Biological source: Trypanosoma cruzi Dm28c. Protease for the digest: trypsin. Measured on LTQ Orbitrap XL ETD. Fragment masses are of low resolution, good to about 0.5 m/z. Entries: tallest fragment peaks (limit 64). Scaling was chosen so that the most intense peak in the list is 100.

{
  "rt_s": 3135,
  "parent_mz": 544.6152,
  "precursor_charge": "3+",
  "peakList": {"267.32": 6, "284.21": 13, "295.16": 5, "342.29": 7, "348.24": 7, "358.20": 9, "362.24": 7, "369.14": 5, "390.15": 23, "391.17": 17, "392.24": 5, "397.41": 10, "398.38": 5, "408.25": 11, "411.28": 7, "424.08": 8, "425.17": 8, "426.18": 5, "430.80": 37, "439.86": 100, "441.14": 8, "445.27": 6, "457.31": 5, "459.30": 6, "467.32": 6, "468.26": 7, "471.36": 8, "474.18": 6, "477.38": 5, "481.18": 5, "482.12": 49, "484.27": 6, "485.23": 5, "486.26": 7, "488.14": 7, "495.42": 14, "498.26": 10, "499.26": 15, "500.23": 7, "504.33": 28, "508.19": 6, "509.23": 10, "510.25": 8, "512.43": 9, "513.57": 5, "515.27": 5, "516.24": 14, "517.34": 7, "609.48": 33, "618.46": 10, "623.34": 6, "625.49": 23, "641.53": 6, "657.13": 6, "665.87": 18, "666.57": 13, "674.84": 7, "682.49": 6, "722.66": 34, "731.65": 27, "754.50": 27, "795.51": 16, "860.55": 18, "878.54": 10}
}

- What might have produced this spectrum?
  AVLIDLEPGTM[Oxidation]DSVR (confident)

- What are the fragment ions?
  b3 284.21, b4 397.41, y8-H2O++ 430.80, y8++ 439.86, y9-H2O++ or b5-NH3 495.42, y9++ 504.33, b5 512.43, y11-H2O++ 609.48, y11++ 618.46, y5 623.34, b6 625.49, y13-H2O++ 722.66, y13++ 731.65, b7 754.50, y8 878.54

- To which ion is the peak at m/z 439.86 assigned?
  The ion observed at m/z 439.86 is y8++. It represents the last 8 residues (PGTMDSVR), charge 2+.

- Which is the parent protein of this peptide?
  Tubulin beta chain (P08562), residues 63 to 77 (other genes whose proteins hold it: 16).

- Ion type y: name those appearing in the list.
  y5, y8, y9, y11 and y13.